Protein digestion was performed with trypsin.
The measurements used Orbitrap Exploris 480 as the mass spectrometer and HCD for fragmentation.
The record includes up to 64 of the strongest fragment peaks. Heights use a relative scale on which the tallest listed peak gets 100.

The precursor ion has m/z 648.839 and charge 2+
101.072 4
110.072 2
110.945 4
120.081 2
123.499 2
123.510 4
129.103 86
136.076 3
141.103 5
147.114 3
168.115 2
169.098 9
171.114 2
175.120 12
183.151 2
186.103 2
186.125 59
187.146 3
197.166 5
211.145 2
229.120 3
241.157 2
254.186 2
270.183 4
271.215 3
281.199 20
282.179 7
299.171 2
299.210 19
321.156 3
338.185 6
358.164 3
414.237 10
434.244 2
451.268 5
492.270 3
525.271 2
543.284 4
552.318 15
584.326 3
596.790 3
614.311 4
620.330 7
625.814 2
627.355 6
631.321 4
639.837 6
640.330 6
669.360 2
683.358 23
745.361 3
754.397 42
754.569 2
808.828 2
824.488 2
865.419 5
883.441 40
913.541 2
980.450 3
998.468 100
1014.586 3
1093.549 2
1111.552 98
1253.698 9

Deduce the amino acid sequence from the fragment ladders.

The precursor, m/z 648.839 with charge state 2+, has neutral mass 1295.663 Da.

y series, read from the C-terminus, starting from water plus a proton (19.018):
y1 175.120: +156.102 = R
y2 338.185: +163.065 = Y
y3 451.268: +113.083 = L/I
y4 552.318: +101.050 = T
y5 683.358: +131.040 = M
y6 754.397: +71.039 = A
y7 883.441: +129.044 = E
y8 998.468: +115.027 = D
y9 1111.552: +113.084 = L/I
Spacing between the final y ion and MH+: 185.12 = possibly G + K

For the b series, read from the N-terminus and start from a proton (1.007):
b2 186.125: +185.118 = possibly G + K
b3 299.210: +113.085 = L/I
b4 414.237: +115.027 = D
b5 543.284: +129.047 = E
b7 745.361: +202.077 = possibly A + M, or C + V, or D + S, or T + T

These singly charged ions give only part of the sequence: <gap 185.118>LDEAMTLYR. L is written for L/I.

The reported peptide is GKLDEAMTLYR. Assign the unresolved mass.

185.118 = GK (calculated 185.116)
Peptide mass: 1295.654 Da (calculated).

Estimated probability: 99%
Ions assigned:
mz,ion
136.076,Y immonium
168.115,b2-18
169.098,b2-17
175.120,y1
186.125,b2
229.120,internal-LD
271.215,a3
281.199,b3-18
299.210,b3
321.156,y2-17
338.185,y2
358.164,internal-LDE
414.237,b4
434.244,y3-17
451.268,y3
525.271,b5-18
543.284,b5
552.318,y4
620.330,y10(2+)
639.837,precursor-18(2+)
640.330,precursor-17(2+)
683.358,y5
745.361,b7
754.397,y6
883.441,y7
980.450,y8-18
998.468,y8
1093.549,y9-18
1111.552,y9